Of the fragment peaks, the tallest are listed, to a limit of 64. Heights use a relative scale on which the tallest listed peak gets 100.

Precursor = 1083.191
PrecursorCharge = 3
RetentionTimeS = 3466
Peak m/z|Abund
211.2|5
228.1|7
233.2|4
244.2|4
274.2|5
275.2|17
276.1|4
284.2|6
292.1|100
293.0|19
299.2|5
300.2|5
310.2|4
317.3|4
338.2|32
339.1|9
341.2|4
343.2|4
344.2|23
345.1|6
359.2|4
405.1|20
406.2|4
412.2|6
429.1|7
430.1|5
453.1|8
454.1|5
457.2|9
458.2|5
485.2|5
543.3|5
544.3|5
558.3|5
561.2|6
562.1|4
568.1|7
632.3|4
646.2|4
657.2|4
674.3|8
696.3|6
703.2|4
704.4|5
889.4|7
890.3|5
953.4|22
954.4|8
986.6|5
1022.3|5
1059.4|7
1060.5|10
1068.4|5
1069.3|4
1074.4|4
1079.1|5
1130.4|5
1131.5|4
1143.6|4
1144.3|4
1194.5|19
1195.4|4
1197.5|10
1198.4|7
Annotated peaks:
338.2 → y2 +YR
453.1 → y3 +D
568.1 → y4 +D
696.3 → y5 +Q
953.4 → y8 +GTV
1068.4 → y9 +D
1197.5 → y10 +E
1079.1 → y19^2+
1143.6 → y20^2+ +E
1194.5 → y21^2+ +T
292.1 → b2 +YQ
405.1 → b3 +L
274.2 → b2-H2O
275.2 → b2-NH3
485.2 → b4-NH3
406.2 → b3 13C
954.4 → y8 13C
1069.3 → y9 13C
1198.4 → y10 13C
Call: YQLPVFITENGLGEFDKVEDGTVQDDYR - very likely
Modifications: none; Calculated mass: 3246.5357 Da; Observed mass: 3246.551 Da

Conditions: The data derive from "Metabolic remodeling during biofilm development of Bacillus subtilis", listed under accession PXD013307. The specimen is from Bacillus subtilis subsp. subtilis NCIB 3610 = ATCC 6051 = DSM 10. Conditions of this sample: strain: NCIB 3610; material: pellicle biofilm cells; time: 32 h. The enzyme used for digestion was trypsin. Ions fragmented via HCD. Fragment m/z values are accurate only to about 0.5.